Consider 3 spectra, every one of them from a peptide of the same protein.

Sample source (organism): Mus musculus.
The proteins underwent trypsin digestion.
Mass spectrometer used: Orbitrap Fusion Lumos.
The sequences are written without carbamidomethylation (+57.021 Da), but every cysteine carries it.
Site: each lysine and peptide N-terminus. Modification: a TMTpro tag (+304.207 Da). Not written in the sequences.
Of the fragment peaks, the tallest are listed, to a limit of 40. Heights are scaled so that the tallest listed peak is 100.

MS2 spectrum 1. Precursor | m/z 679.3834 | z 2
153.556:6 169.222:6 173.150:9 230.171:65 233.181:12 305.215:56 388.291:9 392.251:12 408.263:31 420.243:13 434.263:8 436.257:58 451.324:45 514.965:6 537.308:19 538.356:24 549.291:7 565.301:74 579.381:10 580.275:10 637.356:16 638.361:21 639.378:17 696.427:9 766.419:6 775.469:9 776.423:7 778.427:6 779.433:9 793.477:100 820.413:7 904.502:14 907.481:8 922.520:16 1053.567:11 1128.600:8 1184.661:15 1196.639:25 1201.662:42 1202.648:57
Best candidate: MEPGTSK - good
Fragment assignments:
793.477	y5
565.301	b2
436.257	b1
305.215	tag ion
451.324	y1
408.263	a1
538.356	y2
537.308	a2
922.520	y6
904.502	y6-H2O
696.427	y4
775.469	y5-H2O
820.413	b5

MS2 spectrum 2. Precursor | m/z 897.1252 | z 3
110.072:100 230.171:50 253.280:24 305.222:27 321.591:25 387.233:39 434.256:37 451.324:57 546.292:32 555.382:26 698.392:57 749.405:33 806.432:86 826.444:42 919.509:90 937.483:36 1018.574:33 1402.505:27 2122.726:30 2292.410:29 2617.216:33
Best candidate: EVTDGIVSTFNMHQQSCK - firm
Fragment assignments:
110.072	Imm-H
919.509	b6
806.432	b5
698.392	y3
451.324	y1
826.444	y4
434.256	b1
937.483	y5-NH3
749.405	b4
1018.574	b7
546.292	y6^2

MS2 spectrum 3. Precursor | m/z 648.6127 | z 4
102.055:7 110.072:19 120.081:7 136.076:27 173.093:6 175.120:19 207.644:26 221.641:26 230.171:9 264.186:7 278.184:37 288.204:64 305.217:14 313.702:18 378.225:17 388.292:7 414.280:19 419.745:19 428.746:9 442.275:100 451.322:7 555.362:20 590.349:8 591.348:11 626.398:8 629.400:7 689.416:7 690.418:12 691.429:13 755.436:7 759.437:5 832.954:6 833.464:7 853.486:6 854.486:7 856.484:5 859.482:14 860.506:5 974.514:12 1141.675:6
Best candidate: HLAETAEEKDTELLDLR - firm
Fragment assignments:
442.275	b1
288.204	y2
278.184	b2^2
221.641	b1^2
555.362	b2
414.280	a1
419.745	b5-H2O^2
110.072	Imm-H
175.120	y1
313.702	b3^2
378.225	b4^2
859.482	y7
305.217	tag ion
974.514	y8
428.746	b5^2
626.398	b3
629.400	y5
102.055	Imm-E
755.436	b4
173.093	TA internal
832.954	y11^2
856.484	b5
759.437	y10-H2O^2

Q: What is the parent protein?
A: Neuron navigator 1 (Nav1, Q8CH77).